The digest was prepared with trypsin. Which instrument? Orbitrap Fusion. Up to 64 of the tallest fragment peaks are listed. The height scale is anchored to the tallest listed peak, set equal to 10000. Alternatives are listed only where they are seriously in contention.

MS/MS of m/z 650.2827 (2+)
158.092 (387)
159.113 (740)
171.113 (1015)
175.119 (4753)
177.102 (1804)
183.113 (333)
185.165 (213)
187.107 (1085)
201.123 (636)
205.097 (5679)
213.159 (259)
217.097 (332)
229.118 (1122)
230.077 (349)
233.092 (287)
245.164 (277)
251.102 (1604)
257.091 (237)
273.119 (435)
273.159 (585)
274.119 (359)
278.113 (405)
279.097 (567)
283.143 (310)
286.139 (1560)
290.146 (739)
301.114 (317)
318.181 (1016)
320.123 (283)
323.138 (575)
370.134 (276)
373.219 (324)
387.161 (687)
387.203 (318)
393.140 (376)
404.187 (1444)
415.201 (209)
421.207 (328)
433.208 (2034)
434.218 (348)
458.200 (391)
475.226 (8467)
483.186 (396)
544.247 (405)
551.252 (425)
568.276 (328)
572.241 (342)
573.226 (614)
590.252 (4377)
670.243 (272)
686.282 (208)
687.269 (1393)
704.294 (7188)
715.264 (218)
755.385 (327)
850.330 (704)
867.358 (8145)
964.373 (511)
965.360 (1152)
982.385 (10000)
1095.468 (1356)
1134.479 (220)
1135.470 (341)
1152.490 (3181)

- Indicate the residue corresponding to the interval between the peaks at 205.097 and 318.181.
  Difference 113.084, in line with leucine or isoleucine (L/I) (residue mass 113.084).

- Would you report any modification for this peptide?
  No modification to report.

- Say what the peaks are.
  y8 = 982.385; y4 = 475.226; y7 = 867.358; y6 = 704.294; b2 = 205.097; y1 = 175.119; y5 = 590.252; y10 = 1152.490; b4 = 433.208; a2 = 177.102; int DY-28 = 251.102; int GLD = 286.139; y3 = 404.187; y6-17 = 687.269; y9 = 1095.468; y8-17 = 965.360; int LD = 229.118; b3 = 318.181; int GL = 171.113; y2 = 290.146; y7-17 = 850.330; y3-17 = 387.161; int LD-28 = 201.123; y5-17 = 573.226; int DY = 279.097; y8-18 = 964.373; y2-17 = 273.119; int YN = 278.113; y8-17(2+) = 483.186; y4-17 = 458.200; y1-17 = 158.092; int DYN = 393.140; int ND = 230.077; y5-18 = 572.241; y10-17 = 1135.470; int NDA = 301.114; y10-18 = 1134.479; b4-18 = 415.201; y6-18 = 686.282

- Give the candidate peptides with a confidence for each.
  #1 FGLDYNDANDR | 99%

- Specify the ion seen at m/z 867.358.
  The ion y7 gives the peak at m/z 867.358; it corresponds to the last 7 residues (YNDANDR), charge 1+.